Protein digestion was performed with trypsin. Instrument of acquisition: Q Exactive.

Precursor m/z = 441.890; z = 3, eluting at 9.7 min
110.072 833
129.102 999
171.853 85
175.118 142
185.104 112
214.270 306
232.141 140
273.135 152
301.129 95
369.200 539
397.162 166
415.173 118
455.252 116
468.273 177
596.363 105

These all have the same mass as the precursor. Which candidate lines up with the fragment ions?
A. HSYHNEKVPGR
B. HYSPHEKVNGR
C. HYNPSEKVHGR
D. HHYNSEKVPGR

C = HYNPSEKVHGR. Count the b and y ions that match: 2 for A, 3 for B, 9 for C and 2 for D.

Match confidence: confident
Interpreted peaks: 175.118 = y1, 232.141 = y2, 369.200 = y3, 185.104 = y3^2, 468.273 = y4, 596.363 = y5, 455.252 = y8^2, 301.129 = b2, 415.173 = b3, 397.162 = b3-H2O, 273.135 = a2, 110.072 = Imm-H